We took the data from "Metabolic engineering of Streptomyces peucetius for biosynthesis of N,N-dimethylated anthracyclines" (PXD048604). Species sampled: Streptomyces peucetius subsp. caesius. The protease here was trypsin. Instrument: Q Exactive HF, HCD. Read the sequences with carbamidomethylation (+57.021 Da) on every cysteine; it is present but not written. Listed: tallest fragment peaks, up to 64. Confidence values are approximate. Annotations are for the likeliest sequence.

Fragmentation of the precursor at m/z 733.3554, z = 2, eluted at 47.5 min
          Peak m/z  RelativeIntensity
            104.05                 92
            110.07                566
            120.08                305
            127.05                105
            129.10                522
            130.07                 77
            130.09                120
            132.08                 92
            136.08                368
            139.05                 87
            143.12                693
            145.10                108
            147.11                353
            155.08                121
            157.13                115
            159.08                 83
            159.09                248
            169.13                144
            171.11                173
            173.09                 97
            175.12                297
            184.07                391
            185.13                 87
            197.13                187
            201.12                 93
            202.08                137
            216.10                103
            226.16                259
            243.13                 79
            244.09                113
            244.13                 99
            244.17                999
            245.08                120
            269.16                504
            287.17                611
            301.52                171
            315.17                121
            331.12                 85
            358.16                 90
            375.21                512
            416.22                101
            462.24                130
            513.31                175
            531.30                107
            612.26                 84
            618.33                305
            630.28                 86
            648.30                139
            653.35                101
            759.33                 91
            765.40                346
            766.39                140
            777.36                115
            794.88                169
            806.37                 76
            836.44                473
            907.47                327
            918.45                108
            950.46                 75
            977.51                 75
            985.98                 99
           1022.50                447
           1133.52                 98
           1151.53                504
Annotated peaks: y2 244.17; GI-CO internal 143.12; a4 287.17; y1-H2O 129.10; y3 375.21; y11 1151.53; y8 836.44; y10 1022.50; b3-H2O 184.07; y1 147.11; y7 765.40; y9 907.47; imm F 120.08; y6 618.33; y2-H2O 226.16; GI internal 171.11; b3 202.08; b4 315.17; y1-NH3 130.09; ED internal 245.08; y5 531.30; b2-H2O 127.05; y11-H2O 1133.52; imm M 104.05; IED internal 358.16; b7 630.28; b7-H2O 612.26; IE internal 243.13
Matches: {"GSGIEDAAFSGVMPK": "99%"}
Modifications: none
Elemental formula: C63H100N16O22S
Calculated mass: 1464.6919 Da
Cleavages seen: 11 of 14
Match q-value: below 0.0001
Residues whose order the peaks leave open: G1-G3, G11-V12